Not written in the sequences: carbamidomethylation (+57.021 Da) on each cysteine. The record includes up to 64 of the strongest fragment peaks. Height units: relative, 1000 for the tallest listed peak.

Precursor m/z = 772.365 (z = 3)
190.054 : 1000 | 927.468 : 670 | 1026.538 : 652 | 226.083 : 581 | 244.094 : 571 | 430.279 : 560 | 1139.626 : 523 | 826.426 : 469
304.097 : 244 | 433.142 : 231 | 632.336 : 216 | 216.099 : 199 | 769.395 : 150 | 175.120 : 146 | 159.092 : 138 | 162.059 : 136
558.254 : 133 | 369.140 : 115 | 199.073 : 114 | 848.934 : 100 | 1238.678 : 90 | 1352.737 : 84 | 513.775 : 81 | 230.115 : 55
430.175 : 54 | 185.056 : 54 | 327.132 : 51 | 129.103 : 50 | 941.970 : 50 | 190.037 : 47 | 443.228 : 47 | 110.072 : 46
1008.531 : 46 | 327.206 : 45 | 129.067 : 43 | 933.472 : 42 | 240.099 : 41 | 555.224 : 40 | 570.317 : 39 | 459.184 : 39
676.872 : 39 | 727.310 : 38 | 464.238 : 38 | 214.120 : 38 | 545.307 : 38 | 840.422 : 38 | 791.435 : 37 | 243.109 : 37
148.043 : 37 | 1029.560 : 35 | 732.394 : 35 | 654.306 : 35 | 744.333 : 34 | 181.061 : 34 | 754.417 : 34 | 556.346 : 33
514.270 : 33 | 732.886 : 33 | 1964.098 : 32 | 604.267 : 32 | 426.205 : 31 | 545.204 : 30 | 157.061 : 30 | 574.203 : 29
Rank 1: (ac)-M(ox)NEWDTQNVIVTGHSDGVVR - almost certain
Cleavages seen: 16 of 19 | Protein's organism: Homo sapiens | Residues whose order the peaks leave open: T6-Q7, G17-V19
Assignments: 110.07: immonium H, 159.09: immonium W, 162.06: a1, 175.12: y1, 190.05: b1, 214.12: int. NV, 216.10: int. NE-CO, 226.08: int. NE-H2O, 230.12: int. TQ, 240.10: b2-CH4SO, 243.11: int. QN, 244.09: int. NE, 304.10: b2, 327.21: int. NVI, 369.14: b3-CH4SO, 430.18: int. NEW, 430.28: y4, 433.14: b3, 443.23: int. TQNV, 459.18: int. DTQN, 464.24: y9 2+, 513.78: y10 2+, 545.20: int. NEWD, 545.31: y5, 555.22: b4-CH4SO, 570.32: y11 2+, 632.34: y6, 676.87: y13 2+, 732.39: y14-NH3 2+, 769.40: y7, 791.44: y15 2+, 826.43: y8, 840.42: y16-NH3 2+, 848.93: y16 2+, 927.47: y9, 933.47: y17-NH3 2+, 941.97: y17 2+, 1008.53: y10-H2O, 1026.54: y10, 1139.63: y11, 1238.68: y12, 1352.74: y13

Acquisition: The material is from Homo sapiens. Fragmentation | HCD.